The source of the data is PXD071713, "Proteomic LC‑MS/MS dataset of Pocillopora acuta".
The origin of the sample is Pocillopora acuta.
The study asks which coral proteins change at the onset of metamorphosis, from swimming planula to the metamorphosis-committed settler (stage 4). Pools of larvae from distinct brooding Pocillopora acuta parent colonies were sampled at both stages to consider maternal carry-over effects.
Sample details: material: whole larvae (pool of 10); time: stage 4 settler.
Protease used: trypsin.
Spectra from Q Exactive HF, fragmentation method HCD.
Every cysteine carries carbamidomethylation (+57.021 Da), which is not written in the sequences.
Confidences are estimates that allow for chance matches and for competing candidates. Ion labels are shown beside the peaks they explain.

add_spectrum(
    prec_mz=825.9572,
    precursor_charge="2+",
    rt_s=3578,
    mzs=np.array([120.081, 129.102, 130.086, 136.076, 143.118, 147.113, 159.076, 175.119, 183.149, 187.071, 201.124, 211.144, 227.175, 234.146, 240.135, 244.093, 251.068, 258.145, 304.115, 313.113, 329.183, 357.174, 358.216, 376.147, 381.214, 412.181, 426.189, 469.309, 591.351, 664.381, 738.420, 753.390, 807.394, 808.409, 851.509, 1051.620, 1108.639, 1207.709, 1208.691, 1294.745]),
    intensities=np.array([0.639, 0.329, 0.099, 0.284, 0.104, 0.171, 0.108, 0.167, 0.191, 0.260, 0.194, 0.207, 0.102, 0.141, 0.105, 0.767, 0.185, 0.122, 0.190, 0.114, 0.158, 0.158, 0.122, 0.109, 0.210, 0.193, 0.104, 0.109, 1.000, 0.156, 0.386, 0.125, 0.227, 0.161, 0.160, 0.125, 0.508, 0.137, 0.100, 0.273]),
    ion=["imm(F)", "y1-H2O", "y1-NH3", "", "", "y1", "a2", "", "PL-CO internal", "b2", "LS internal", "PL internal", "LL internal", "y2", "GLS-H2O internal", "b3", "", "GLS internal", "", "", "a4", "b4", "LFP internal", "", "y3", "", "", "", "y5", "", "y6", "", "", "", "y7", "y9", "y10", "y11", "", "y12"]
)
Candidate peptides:
1. DAGLSVGSLLFPLFSK [0.99]
Mods: none
Formula: C78H123N17O22
Matched intensity: 74%
Protein match: Choloylglycine hydrolase/NAAA C-terminal domain-containing protein (PMEA_00025238, A0AAU9XLW7)
Specificity: one end was not made by the enzyme